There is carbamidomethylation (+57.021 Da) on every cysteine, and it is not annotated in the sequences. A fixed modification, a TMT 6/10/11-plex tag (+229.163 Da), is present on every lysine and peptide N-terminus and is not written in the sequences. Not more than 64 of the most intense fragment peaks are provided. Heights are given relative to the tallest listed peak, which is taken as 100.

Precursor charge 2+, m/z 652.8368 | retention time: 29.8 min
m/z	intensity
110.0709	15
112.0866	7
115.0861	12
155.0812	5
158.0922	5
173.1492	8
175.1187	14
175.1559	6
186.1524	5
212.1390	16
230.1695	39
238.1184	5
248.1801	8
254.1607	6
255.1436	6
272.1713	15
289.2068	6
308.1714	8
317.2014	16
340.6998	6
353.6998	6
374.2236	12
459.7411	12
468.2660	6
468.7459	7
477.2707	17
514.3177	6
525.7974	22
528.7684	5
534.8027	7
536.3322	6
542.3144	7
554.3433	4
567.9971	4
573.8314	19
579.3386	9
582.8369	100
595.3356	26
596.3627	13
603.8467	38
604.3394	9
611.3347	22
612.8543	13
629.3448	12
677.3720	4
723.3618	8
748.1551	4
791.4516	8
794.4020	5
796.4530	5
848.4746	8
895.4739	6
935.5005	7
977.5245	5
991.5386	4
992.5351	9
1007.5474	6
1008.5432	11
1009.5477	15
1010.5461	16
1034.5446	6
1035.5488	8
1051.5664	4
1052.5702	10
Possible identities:
1) SGPAS[Phospho]PARPR | 99%
Formula: C49[13C]4H91N17[15N]O18P; Explained intensity: 31%; Backbone bonds with an ion: 6 of 9; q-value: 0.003; From protein: ATPase family AAA domain-containing protein 2 (ATAD2, Q6PL18); Precursor neutral mass: 1303.659 Da
Fragment matches: cleaved tag = 230.17; precursor-H3PO4 2+ = 603.85; b_5-H3PO4 = 611.33; b_1 = 317.20; y_2 = 272.17; y_1 = 175.12; y_5 = 596.36; b_2 = 374.22; y_5-NH3 = 579.34; imm R-NH3 = 112.09; b_4 = 542.31; y_2-H2O = 254.16; a_4 = 514.32; b_8-H3PO4 2+ = 468.27; y_2-NH3 = 255.14; a_1 = 289.21; y_1-NH3 = 158.09

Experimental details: Organism: Homo sapiens. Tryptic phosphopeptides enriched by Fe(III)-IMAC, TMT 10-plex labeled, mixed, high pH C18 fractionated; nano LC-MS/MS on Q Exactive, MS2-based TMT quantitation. The digest was prepared with trypsin. Instrument of acquisition: Q Exactive.